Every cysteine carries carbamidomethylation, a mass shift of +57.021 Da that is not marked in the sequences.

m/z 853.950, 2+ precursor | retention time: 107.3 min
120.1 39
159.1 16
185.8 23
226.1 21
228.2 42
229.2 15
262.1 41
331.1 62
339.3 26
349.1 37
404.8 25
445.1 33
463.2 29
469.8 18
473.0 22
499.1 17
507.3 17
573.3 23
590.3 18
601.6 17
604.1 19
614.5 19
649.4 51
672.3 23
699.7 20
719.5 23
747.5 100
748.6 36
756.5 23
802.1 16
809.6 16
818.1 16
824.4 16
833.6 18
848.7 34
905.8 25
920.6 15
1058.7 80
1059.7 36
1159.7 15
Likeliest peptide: [+43.0058]-AFSNWPTIPQIYVK (prob. 0.40)
Measured neutral mass: 1705.885 Da
Labelled peaks:
imm(F) 120.1
imm(W) 159.1
y2-H2O 228.2
b2 262.1
b3 349.1
b4-H2O 445.1
b4 463.2
b5 649.4
y6 747.5
y6 iso1 748.6
y9 1058.7
y9 iso1 1059.7

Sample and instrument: Sample species: Methylorubrum extorquens PA1. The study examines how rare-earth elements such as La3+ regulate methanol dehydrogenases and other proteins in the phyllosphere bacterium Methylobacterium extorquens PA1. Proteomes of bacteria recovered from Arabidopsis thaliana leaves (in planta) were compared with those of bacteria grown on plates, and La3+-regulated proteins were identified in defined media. Sample conditions: strain: PA1; material: bacterial cells. Proteins were digested with trypsin. MS2 spectra: HCD, acquired on Orbitrap Fusion. Fragment masses are of low resolution, good to about 0.5 m/z.